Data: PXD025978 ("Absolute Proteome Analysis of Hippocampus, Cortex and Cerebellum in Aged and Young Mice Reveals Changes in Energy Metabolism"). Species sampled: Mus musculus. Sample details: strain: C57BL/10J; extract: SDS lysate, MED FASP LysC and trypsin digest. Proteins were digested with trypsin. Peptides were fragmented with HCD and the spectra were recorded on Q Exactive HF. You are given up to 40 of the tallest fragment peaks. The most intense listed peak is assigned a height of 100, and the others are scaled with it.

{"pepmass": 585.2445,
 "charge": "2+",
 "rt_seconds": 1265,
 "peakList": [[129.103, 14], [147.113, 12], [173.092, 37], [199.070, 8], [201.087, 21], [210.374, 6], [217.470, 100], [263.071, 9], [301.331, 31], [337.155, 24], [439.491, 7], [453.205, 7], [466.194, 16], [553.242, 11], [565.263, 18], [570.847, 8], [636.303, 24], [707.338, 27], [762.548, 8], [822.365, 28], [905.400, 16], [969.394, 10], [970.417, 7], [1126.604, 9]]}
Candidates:
  AEM[Oxidation]DAAVESCK (99%)
PTMs: oxidation on M3
Elemental formula: C45H76N12O20S2
Theoretical neutral mass: 1168.4740 Da
Precursor mass error: +0.4 ppm
Share of listed intensity explained: 58%
Cleavages seen: 8 of 10
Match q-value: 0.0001
Measured neutral mass: 1168.474 Da
Matched peaks:
- 129.103: y1-H2O
- 147.113: y1
- 173.092: a2
- 201.087: b2
- 263.071: int. M[Oxidation]D
- 337.155: y3
- 466.194: y4
- 553.242: p-CH4SO 2+
- 565.263: y5
- 636.303: y6
- 707.338: y7
- 822.365: y8
- 905.400: y9-CH4SO
- 969.394: y9